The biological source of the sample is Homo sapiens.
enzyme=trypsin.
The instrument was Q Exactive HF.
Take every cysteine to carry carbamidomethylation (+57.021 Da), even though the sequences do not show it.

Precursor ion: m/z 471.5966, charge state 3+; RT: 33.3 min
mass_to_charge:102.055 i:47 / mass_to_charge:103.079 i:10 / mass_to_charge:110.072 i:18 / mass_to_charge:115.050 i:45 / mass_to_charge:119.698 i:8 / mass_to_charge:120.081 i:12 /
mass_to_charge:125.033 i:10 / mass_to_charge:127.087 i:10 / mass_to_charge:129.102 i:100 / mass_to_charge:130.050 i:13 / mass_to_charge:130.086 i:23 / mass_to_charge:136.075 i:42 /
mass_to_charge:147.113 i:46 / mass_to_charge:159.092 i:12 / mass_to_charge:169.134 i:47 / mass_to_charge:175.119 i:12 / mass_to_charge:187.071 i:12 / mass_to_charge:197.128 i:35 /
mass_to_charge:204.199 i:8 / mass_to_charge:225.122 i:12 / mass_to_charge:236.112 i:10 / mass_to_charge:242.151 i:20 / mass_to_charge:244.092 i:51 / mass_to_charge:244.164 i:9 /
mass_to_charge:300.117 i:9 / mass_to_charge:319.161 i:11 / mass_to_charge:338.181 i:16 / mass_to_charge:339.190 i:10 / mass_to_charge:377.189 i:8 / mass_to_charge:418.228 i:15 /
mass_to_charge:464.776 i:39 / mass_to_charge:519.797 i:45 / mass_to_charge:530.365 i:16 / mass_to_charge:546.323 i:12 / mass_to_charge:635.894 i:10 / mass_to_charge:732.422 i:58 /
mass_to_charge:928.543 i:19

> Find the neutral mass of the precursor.
1411.768 Da, the result of (m/z minus 1.00728) times 3.

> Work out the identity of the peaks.
imm(E)	102.055
b(2)	115.050
y(1)-H2O	129.102
y(1)-NH3	130.086
y(1)	147.113
internal-PV-CO	169.134
internal-GE	187.071
internal-PV	197.128
internal-IQ	242.151
b(3)	244.092
y(3)	319.161
y(4)	418.228
y(9)++	464.776
y(10)-H2O++	519.797
y(5)	546.323
y(7)	732.422
y(9)	928.543

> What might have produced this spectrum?
GGEIQPVSVKVGDK 99%

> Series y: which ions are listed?
y1, y3, y4, y5, y7 and y9.

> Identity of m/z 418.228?
m/z: 418.228 | Ion: y(4) | Description: the last 4 residues (VGDK), charge 1+

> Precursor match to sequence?
The calculated m/z is 471.5963, so the error is +0.6 ppm.